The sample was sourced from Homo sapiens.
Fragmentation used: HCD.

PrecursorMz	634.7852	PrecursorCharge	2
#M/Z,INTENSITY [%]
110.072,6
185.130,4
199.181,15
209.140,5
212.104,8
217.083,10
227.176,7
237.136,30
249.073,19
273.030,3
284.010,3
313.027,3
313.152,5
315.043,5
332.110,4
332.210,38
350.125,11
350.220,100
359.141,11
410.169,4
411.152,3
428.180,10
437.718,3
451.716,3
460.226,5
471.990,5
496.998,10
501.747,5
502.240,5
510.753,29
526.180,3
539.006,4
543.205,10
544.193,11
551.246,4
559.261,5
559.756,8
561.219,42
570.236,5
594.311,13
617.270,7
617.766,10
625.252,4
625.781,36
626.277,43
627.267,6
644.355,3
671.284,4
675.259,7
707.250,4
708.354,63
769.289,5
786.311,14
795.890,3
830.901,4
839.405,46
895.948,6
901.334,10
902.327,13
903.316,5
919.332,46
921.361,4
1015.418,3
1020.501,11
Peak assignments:
- y2, 249.073
- y3, 350.125
- y5, 561.219
- y6, 675.259
- b2, 237.136
- b3, 350.220
- b5, 594.311
- b6, 708.354
- b8^2+, 460.226
- b9, 1020.501
- b9^2+, 510.753
- y3-H2O, 332.110
- y5-H2O, 543.205
- y5-NH3, 544.193
- y8-H2O, 901.334
- y8-NH3, 902.327
- y9-NH3, 1015.418
- b3-H2O, 332.210
- b6-CH4SO, 644.355
- b8-NH3^2+, 451.716
- b9-H2O^2+, 501.747
- b9-NH3^2+, 502.240
- b10-H2O^2+, 559.261
- b10-NH3^2+, 559.756
- a2, 209.140
- parent-H2O^2+, 625.781
- parent-NH3^2+, 626.277
- internal NP, 212.104
- internal TD, 217.083
- internal PNT, 313.152
- internal PM[Oxidation]N, 359.141
- internal PNTD, 428.180
- internal PM[Oxidation]NPN, 570.236
- internal PM[Oxidation]NPNT, 671.284
- immonium H, 110.072
Candidate: HVIPM[Oxidation]NPNTDD
Estimated confidence: 0.99
Mods: oxidation on M5; Monoisotopic mass: 1267.5503 Da; Error: +4.4 ppm; Bonds covered: 6 of 10; Protein: Plastin-3 (PLS3, P13797); Position in protein: 145-155; Taxon: Homo sapiens; Neutral mass: 1267.556 Da